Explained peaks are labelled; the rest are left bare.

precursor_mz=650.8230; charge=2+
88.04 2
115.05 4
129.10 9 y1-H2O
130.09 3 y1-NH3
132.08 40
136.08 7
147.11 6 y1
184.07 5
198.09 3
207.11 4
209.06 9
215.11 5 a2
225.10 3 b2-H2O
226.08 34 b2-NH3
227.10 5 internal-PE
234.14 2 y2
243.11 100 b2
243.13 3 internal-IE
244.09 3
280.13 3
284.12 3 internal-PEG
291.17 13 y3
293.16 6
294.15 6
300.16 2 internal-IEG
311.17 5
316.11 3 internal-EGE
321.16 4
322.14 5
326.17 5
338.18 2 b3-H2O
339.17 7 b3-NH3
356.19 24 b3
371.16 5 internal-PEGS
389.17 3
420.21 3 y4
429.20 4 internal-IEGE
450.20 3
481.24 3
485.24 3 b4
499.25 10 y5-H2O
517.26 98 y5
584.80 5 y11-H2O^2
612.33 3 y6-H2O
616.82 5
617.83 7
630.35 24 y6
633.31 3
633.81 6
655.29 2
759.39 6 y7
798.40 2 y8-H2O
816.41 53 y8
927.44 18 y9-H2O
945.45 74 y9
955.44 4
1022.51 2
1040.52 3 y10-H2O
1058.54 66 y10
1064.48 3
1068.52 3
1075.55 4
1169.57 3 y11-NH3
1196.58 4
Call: NQIEGELPEGSK, very strong, 99%
Modifications: none
Elemental formula: C54H89N15O22
Precursor mass error: +0.6 ppm
Protein match: Orotate phosphoribosyltransferase (pyrE, A0A2G9IHA2)
Protein positions: 107-118
Organism: Prevotella intermedia
Measured neutral mass: 1299.631 Da
Stretches of unproven order: N1-Q2

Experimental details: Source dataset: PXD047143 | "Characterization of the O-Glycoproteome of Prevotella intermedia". The material is from Prevotella intermedia ATCC 25611 = DSM 20706. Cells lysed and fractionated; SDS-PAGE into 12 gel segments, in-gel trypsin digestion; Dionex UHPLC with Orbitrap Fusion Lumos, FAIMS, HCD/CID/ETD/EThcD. Experimental condition: strain: ATCC 25611. The sample was digested using trypsin. Instrument of acquisition: Orbitrap Fusion Lumos.